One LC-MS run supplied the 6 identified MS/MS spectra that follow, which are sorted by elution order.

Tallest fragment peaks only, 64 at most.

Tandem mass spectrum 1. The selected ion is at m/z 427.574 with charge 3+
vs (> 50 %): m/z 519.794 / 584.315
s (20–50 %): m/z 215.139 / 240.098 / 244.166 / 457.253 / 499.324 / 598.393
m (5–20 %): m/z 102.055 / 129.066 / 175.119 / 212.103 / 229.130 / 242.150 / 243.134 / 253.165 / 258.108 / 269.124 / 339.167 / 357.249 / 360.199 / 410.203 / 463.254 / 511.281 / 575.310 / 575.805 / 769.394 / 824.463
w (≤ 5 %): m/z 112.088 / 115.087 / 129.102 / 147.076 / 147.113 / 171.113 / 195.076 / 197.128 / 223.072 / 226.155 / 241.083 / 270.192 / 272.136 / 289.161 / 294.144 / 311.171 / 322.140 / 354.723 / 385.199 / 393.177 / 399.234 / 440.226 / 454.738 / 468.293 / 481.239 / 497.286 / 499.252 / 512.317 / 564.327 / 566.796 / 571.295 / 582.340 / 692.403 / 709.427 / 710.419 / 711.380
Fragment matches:
m/z 175.119: y1 +R
m/z 289.161: y2 +N
m/z 360.199: y3 +A
m/z 457.253: y4 +P
m/z 229.130: y4²⁺
m/z 571.295: y5 +N
m/z 769.394: y7 +PT
m/z 385.199: y7²⁺
m/z 463.254: y8²⁺ +R
m/z 519.794: y9²⁺ +L
m/z 584.315: y10²⁺ +E
m/z 243.134: b2 +LE
m/z 512.317: b4 +LR
m/z 710.419: b6 +PT
m/z 824.463: b7 +N
m/z 272.136: y2-NH3
m/z 440.226: y4-NH3
m/z 454.738: y8-NH3²⁺
m/z 511.281: y9-NH3²⁺
m/z 575.310: y10-H2O²⁺
m/z 575.805: y10-NH3²⁺
m/z 692.403: b6-H2O
m/z 215.139: a2
m/z 212.103: int. NP
m/z 270.192: int. LR
m/z 399.234: int. ELR
m/z 410.203: int. PTNP
m/z 468.293: int. LRPT
m/z 481.239: int. PTNPA
m/z 102.055: imm(E)
m/z 112.088: imm(R-NH3)
Assignment: LELRPTNPANR
Confidence: firm
Measured neutral mass: 1279.700 Da

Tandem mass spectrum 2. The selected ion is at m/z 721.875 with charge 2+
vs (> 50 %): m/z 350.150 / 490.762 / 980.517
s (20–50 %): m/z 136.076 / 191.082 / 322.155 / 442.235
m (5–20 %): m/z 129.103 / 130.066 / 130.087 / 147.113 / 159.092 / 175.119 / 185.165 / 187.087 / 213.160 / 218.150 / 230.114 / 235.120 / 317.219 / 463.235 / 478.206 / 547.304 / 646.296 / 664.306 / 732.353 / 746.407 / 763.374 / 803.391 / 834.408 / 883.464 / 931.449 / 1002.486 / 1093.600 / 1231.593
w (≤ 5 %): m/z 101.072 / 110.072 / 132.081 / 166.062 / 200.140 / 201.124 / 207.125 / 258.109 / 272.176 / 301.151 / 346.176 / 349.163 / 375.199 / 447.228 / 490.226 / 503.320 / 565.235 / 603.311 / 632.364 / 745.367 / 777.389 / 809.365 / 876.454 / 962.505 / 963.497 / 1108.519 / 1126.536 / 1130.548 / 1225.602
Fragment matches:
m/z 147.113: y1 +K
m/z 218.150: y2 +A
m/z 317.219: y3 +V
m/z 503.320: y5 +SV
m/z 632.364: y6 +E
m/z 746.407: y7 +N
m/z 883.464: y8 +H
m/z 442.235: y8²⁺
m/z 980.517: y9 +P
m/z 490.762: y9²⁺
m/z 1093.600: y10 +L
m/z 547.304: y10²⁺
m/z 350.150: b2 +YW
m/z 463.235: b3 +L
m/z 1126.536: b9
m/z 1225.602: b10 +V
m/z 129.103: y1-H2O
m/z 130.087: y1-NH3
m/z 200.140: y2-H2O
m/z 201.124: y2-NH3
m/z 962.505: y9-H2O
m/z 963.497: y9-NH3
m/z 1108.519: b9-H2O
m/z 322.155: a2
m/z 207.125: int. PH-CO
m/z 235.120: int. PH
m/z 349.163: int. PHN
m/z 478.206: int. PHNE
m/z 565.235: int. PHNES
m/z 664.306: int. PHNESV
m/z 110.072: imm(H)
m/z 136.076: imm(Y)
m/z 159.092: imm(W)
Assignment: YWLPHNESVVAK
Confidence: firm
Measured neutral mass: 1441.735 Da
Looks chimeric with: IVTQAQAEIDAER/2 at m/z 722.38, with y1 175.119, b2 213.160, y3 375.199, y4 490.226, y5 603.311, y6 732.353, y7 803.391, y8 931.449, y9 1002.486, y10 1130.548, y11 1231.593

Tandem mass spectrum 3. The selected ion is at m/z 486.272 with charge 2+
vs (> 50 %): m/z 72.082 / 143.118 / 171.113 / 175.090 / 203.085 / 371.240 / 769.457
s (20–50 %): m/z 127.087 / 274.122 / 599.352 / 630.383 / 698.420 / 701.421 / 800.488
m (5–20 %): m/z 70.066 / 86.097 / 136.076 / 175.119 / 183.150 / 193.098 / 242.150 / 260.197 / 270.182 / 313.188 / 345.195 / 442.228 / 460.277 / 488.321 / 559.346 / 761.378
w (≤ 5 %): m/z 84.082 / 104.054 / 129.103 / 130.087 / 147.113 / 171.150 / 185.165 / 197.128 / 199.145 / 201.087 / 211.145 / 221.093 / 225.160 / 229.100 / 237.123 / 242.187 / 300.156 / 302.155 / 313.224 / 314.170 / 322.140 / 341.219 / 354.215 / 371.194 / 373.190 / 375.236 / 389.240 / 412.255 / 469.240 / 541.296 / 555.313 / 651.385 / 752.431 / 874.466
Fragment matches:
m/z 175.119: y1 +R
m/z 371.240: y3 +PV
m/z 599.352: y5 +LD
m/z 698.420: y6 +V
m/z 769.457: y7 +A
m/z 203.085: b2 +AM
m/z 274.122: b3 +A
m/z 373.190: b4 +V
m/z 354.215: y3-NH3
m/z 469.240: y4-NH3
m/z 752.431: y7-NH3
m/z 175.090: a2
m/z 345.195: a4
m/z 197.128: int. PV
m/z 302.155: int. MAV
m/z 70.066: imm(P)
m/z 72.082: imm(V)
m/z 86.097: imm(L/I)
m/z 104.054: imm(M)
Assignment: AMAVLDPVR
Confidence: firm
Measured neutral mass: 970.529 Da
Looks chimeric with: AVVAAVAELK/2 at m/z 485.80, with y1 147.113, b2 171.113, y2 260.197, b3 270.182, b4 341.219, y3 389.240, b5 412.255, y4 460.277, y5 559.346, y6 630.383, y7 701.421, y8 800.488

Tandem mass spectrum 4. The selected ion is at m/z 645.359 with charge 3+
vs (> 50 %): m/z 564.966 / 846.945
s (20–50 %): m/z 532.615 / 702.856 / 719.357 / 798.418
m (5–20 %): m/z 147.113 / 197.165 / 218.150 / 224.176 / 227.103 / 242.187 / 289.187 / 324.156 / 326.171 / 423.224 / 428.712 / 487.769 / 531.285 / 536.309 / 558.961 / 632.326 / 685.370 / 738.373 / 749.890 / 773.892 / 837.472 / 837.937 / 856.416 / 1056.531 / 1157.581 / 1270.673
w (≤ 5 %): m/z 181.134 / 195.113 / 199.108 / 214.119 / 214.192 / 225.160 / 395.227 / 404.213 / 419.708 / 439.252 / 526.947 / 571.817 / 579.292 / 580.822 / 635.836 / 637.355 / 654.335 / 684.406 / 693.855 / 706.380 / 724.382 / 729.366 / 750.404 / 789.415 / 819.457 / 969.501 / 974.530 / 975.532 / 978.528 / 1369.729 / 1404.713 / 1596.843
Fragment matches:
m/z 147.113: y1 +K
m/z 218.150: y2 +A
m/z 289.187: y3 +A
m/z 404.213: y4 +D
m/z 632.326: y6 +VE
m/z 719.357: y7 +S
m/z 856.416: y8 +H
m/z 428.712: y8²⁺
m/z 969.501: y9 +L
m/z 1056.531: y10 +S
m/z 1157.581: y11 +T
m/z 579.292: y11²⁺
m/z 1270.673: y12 +L
m/z 635.836: y12²⁺
m/z 1369.729: y13 +V
m/z 685.370: y13²⁺
m/z 749.890: y14²⁺ +E
m/z 798.418: y15²⁺ +P
m/z 532.615: y15³⁺
m/z 846.945: y16²⁺ +P
m/z 564.966: y16³⁺
m/z 242.187: b2 +KI
m/z 419.708: y8-H2O²⁺
m/z 789.415: y15-H2O²⁺
m/z 837.937: y16-H2O²⁺
m/z 224.176: b2-H2O
m/z 225.160: b2-NH3
m/z 214.192: a2
m/z 195.113: int. PP
m/z 199.108: int. PE-CO
m/z 227.103: int. PE
m/z 324.156: int. PPE
m/z 326.171: int. PEV
m/z 423.224: int. PPEV
m/z 439.252: int. PEVL
m/z 536.309: int. PPEVL
m/z 637.355: int. PPEVLT
m/z 750.404: y14²⁺ M+1
Assignment: KIPPEVLTSLHSVEDAAK
Confidence: firm
Measured neutral mass: 1933.055 Da

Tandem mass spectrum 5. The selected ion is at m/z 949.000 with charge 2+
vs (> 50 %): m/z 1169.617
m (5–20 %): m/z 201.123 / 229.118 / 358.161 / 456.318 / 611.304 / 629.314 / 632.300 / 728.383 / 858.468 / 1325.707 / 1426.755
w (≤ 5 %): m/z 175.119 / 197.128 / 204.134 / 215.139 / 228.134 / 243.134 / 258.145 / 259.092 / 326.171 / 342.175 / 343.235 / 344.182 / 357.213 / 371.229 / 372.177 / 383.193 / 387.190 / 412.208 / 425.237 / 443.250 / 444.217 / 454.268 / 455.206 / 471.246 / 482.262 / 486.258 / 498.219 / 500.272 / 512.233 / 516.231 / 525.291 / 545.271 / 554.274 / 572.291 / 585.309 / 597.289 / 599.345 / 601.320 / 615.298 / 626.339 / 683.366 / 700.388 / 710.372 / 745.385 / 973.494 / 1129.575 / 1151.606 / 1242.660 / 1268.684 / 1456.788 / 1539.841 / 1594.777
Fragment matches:
m/z 175.119: y1 +R
m/z 444.217: y4 +GPD
m/z 545.271: y5 +T
m/z 632.300: y6 +S
m/z 745.385: y7 +I
m/z 858.468: y8 +I
m/z 973.494: y9 +D
m/z 1169.617: y11 +PV
m/z 585.309: y11²⁺
m/z 1268.684: y12 +V
m/z 1325.707: y13 +G
m/z 1426.755: y14 +T
m/z 1539.841: y15 +L
m/z 229.118: b2 +VE
m/z 358.161: b3 +E
m/z 471.246: b4 +L
m/z 572.291: b5 +T
m/z 629.314: b6 +G
m/z 728.383: b7 +V
m/z 1151.606: y11-H2O
m/z 611.304: b6-H2O
m/z 710.372: b7-H2O
m/z 201.123: a2
m/z 443.250: a4
m/z 601.320: a6
m/z 700.388: a7
m/z 197.128: int. VP
m/z 215.139: int. LT
m/z 243.134: int. EL
m/z 258.145: int. TGV
m/z 259.092: int. EE
m/z 326.171: int. ELT-H2O
m/z 344.182: int. ELT
m/z 371.229: int. LTGV
m/z 372.177: int. EEL
m/z 425.237: int. PVDI
Assignment: VEELTGVPVDIISTGPDR
Confidence: firm
Measured neutral mass: 1895.985 Da
Looks chimeric with: LNNVTILEDGSADVPVLK/2 at m/z 949.02, with b2 228.134, b3 342.175, y4 456.318, y11 1129.575, y12 1242.660, y14 1456.788

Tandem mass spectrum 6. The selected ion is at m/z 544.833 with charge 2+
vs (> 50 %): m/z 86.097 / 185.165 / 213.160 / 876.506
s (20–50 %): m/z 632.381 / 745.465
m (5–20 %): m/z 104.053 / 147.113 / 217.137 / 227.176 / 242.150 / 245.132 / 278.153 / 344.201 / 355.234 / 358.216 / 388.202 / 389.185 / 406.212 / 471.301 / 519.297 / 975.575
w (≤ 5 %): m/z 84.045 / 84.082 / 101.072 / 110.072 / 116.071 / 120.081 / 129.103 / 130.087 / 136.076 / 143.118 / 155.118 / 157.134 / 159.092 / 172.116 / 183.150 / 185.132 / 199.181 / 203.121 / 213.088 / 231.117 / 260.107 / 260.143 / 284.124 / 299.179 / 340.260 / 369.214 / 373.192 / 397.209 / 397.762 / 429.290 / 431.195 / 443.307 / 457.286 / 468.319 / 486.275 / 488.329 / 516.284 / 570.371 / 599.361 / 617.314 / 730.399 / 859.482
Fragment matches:
m/z 147.113: y1 +K
m/z 278.153: y2 +M
m/z 406.212: y3 +Q
m/z 519.297: y4 +L
m/z 632.381: y5 +L
m/z 745.465: y6 +L
m/z 876.506: y7 +M
m/z 975.575: y8 +V
m/z 213.160: b2 +LV
m/z 344.201: b3 +M
m/z 457.286: b4 +L
m/z 570.371: b5 +L
m/z 129.103: y1-H2O
m/z 130.087: y1-NH3
m/z 260.143: y2-H2O
m/z 388.202: y3-H2O
m/z 389.185: y3-NH3
m/z 859.482: y7-NH3
m/z 185.165: a2
m/z 429.290: a4
m/z 199.181: int. LL-CO
m/z 203.121: int. VM-CO
m/z 217.137: int. ML-CO
m/z 227.176: int. LL
m/z 231.117: int. VM
m/z 242.150: int. LQ
m/z 245.132: int. ML
m/z 260.107: int. QM
m/z 340.260: int. LLL
m/z 355.234: int. LLQ
m/z 358.216: int. MLL
m/z 373.192: int. LQM
m/z 468.319: int. LLLQ
m/z 471.301: int. MLLL
m/z 486.275: int. LLQM
m/z 84.045: imm(Q-NH3)
m/z 84.082: imm(K-NH3)
m/z 86.097: imm(L/I)
m/z 101.072: imm(Q)
m/z 104.053: imm(M)
Assignment: LVMLLLQMK
Confidence: firm
Measured neutral mass: 1087.651 Da

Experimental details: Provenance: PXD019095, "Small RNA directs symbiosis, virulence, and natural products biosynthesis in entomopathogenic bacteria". The material is from Photorhabdus laumondii. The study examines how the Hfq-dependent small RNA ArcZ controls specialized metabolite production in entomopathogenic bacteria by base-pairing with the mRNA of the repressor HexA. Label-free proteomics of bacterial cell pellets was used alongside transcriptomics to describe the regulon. Peptides were generated by digestion with trypsin. Instrument for these spectra: Q Exactive.